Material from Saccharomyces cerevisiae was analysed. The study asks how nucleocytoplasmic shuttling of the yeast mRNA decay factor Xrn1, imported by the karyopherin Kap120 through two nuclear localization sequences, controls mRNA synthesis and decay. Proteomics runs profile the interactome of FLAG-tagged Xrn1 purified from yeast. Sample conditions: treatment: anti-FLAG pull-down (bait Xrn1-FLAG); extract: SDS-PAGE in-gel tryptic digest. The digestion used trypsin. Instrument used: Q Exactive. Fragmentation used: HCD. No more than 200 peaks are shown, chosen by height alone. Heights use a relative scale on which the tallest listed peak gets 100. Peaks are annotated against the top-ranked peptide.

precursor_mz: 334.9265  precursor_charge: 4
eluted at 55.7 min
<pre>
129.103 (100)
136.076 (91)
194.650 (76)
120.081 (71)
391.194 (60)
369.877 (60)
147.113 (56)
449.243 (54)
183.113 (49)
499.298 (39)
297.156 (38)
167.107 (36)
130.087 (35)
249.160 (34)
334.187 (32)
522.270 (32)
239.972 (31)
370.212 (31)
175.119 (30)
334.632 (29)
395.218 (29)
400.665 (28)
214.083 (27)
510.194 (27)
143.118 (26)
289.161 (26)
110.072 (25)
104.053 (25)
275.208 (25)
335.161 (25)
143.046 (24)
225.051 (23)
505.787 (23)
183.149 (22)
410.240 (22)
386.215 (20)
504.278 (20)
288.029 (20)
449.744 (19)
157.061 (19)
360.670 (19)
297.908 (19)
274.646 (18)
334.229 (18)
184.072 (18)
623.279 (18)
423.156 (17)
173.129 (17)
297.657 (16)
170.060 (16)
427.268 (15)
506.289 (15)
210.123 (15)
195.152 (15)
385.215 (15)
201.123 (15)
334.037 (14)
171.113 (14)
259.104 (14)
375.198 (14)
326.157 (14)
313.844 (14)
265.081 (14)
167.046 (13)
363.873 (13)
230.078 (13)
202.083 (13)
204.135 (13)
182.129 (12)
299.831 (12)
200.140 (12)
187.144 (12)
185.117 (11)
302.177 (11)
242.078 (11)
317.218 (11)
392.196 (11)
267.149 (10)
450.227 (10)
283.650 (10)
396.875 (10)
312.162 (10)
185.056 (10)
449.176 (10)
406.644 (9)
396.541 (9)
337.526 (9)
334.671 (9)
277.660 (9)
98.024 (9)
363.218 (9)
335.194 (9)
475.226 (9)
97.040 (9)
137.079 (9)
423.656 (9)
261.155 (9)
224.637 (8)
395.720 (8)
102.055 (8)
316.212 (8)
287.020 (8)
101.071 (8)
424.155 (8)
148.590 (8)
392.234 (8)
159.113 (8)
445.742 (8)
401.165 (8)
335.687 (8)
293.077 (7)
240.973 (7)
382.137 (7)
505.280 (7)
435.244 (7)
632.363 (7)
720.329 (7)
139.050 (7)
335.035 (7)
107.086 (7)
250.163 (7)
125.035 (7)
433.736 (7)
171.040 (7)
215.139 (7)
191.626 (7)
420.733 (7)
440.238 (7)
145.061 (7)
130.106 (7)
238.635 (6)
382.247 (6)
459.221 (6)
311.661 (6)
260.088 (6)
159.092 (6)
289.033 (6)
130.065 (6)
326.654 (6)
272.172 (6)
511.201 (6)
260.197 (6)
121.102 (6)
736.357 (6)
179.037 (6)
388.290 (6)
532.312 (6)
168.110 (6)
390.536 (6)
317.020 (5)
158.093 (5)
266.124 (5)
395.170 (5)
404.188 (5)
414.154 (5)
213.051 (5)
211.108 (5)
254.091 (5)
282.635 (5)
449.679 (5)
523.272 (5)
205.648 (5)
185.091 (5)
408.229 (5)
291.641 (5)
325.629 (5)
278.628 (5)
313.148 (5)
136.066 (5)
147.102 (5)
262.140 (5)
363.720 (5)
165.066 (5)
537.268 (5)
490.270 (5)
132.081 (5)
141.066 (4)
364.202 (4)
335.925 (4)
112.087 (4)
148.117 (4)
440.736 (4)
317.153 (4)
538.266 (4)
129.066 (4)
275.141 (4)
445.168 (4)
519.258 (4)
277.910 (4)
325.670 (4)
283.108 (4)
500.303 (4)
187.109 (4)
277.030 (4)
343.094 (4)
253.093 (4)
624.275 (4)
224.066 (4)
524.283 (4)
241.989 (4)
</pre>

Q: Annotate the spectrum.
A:
147.113,y1 +K
275.208,y2 +K
388.290,y3 +I
194.650,y3(2+)
632.363,y5 +ED
385.215,y6(2+) +H
420.733,y7(2+) +A
449.243,y8(2+) +G
299.831,y8(3+)
505.787,y9(2+) +L
337.526,y9(3+)
369.877,y10(3+) +P
277.660,y10(4+)
230.078,b2 +ND
129.103,y1-H2O
130.087,y1-NH3
440.238,y8-H2O(2+)
213.051,b2-NH3
202.083,a2
266.124,GAH internal
382.137,HED internal
395.170,GAHE internal
102.055,imm(E)
110.072,imm(H)
130.106,y1-H2O M+1
148.117,y1 M+1
195.152,y3(2+) M+1
277.910,y10(4+) M+1
370.212,y10(3+) M+1
440.736,y8-H2O(2+) M+1
449.744,y8(2+) M+1
506.289,y9(2+) M+1

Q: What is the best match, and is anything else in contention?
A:
* NDPLGAHEDIKK	confident, 99%